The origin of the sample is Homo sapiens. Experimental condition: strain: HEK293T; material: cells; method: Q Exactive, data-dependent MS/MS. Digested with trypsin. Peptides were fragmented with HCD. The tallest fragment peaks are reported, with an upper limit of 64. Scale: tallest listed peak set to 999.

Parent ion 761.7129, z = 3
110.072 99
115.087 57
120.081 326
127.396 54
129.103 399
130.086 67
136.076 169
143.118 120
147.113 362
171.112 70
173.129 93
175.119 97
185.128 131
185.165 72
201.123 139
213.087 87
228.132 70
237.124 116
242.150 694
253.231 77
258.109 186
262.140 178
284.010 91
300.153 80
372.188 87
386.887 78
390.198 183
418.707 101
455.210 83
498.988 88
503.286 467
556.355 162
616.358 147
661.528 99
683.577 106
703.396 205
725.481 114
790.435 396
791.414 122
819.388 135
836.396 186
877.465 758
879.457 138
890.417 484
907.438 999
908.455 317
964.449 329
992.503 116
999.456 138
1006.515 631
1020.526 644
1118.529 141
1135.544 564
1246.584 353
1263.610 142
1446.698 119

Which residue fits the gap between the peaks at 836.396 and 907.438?
Between the peaks lies a gap of 71.042, matching alanine (A), for which the residue mass is 71.037.

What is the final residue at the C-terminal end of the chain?
K, that is, lysine.

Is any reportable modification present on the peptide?
Nope.

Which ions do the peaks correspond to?
mz,ion
147.113,y1+ +K
262.140,y2+ +D
390.198,y3+ +Q
503.286,y4+ +L
616.358,y5+ +L
703.396,y6+ +S
790.435,y7+ +S
877.465,y8+ +S
1006.515,y9+ +E
1135.544,y10+ +E
1263.610,y11+ +Q
836.396,b7+
418.707,b7++
907.438,b8+ +A
1020.526,b9+ +L
129.103,y1-H2O+
130.086,y1-NH3+
372.188,y3-H2O+
1118.529,y10-NH3+
1246.584,y11-NH3+
819.388,b7-NH3+
890.417,b8-NH3+
173.129,internal-SL-CO
185.128,internal-LA
201.123,internal-SL
242.150,internal-LQ
258.109,internal-QE
110.072,imm. H

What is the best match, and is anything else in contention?
QHRDDLAALQEESSSLLQDK, 99%